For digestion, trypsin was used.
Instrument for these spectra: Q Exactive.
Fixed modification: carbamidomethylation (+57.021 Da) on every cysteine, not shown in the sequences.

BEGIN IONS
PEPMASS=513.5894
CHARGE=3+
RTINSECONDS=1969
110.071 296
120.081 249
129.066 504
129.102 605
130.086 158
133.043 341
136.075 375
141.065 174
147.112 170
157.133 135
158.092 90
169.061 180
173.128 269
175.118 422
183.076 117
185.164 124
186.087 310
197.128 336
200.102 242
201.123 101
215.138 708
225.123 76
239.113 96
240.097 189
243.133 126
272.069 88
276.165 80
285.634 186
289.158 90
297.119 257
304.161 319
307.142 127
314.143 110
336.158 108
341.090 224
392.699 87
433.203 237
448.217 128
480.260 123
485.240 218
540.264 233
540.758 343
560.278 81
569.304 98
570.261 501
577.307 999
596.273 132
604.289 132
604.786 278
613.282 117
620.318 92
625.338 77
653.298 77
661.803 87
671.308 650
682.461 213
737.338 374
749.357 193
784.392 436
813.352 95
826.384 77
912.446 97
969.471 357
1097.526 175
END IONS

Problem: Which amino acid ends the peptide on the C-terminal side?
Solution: Arginine, i.e. R.

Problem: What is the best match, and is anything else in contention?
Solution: ELAQQGQLTHEER
Posterior probability: 0.99

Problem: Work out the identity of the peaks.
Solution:
110.071 imm H
158.092 y1-NH3
175.118 y1
186.087 internal QG
200.102 internal AQ
215.138 a2
225.123 b2-H2O
239.113 internal TH
243.133 b2
285.634 y4^2
304.161 y2
314.143 internal QQG
336.158 y5^2
392.699 y6^2
433.203 y3
448.217 y7-NH3^2
485.240 y8^2
540.264 y9-H2O^2
540.758 y9-NH3^2
570.261 y4
604.289 y10-H2O^2
604.786 y10-NH3^2
653.298 y5-H2O
671.308 y5
784.392 y6
912.446 y7
969.471 y8
1097.526 y9

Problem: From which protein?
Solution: Uncharacterized protein (MEDL_300, A0A8S3PNA5), residues 87 to 99.